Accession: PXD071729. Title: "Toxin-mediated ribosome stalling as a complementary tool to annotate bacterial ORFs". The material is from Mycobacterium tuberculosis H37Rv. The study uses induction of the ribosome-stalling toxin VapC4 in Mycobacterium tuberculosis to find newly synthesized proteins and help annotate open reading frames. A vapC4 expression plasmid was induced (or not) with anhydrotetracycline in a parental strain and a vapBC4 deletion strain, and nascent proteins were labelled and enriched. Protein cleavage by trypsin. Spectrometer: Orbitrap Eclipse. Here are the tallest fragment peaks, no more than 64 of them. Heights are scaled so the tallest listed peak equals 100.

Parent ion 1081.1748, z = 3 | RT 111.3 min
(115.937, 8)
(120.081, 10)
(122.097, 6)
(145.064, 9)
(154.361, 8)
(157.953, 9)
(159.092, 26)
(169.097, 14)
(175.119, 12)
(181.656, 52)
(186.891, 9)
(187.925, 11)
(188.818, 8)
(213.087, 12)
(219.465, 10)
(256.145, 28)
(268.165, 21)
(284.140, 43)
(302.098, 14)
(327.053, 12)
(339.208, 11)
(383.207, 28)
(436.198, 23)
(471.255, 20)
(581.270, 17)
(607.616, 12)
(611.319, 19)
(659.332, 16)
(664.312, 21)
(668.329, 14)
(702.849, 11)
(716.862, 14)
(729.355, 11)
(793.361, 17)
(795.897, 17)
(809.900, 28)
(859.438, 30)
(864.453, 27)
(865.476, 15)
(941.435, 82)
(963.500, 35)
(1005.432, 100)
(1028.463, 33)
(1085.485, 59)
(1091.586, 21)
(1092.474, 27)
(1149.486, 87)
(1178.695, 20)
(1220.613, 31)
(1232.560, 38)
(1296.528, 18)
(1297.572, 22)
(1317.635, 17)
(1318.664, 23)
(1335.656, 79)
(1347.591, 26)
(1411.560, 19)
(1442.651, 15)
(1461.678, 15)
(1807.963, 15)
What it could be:
- EDGAVGILHASGLDPWVIDFGSPDEVEGGM(ox)R	high, 99%
Elemental formula: C141H213N37O49S | Precursor mass error: -0.2 ppm | Bonds covered: 16 of 30 | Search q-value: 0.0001 | Protein match: Possible bifunctional enzyme long-chain acyl-CoA synthase and lipase (Rv1683, O33185) | Location: 89-119 | Protein's organism: Mycobacterium tuberculosis | Stretches of unproven order: E1-G3, A4-A10, S11-L13, P23-D24, V26-E27, G28-M30
Fragment assignments:
mz,ion
175.119,y1
436.198,y4
664.312,y6
793.361,y7
1005.432,y9
1092.474,y10
1149.486,y11
1296.528,y12
1411.560,y13
302.098,b3
963.500,b10
1220.613,b13
1335.656,b14
668.329,b14^2
716.862,b15^2
809.900,b16^2
859.438,b17^2
729.355,y7-CH4SO
941.435,y9-CH4SO
1028.463,y10-CH4SO
1085.485,y11-CH4SO
1232.560,y12-CH4SO
1347.591,y13-CH4SO
1317.635,b14-H2O
659.332,b14-H2O^2
213.087,internal DP
256.145,internal PW-CO
284.140,internal PW
383.207,internal PWV
611.319,internal PWVID
120.081,imm F
159.092,imm W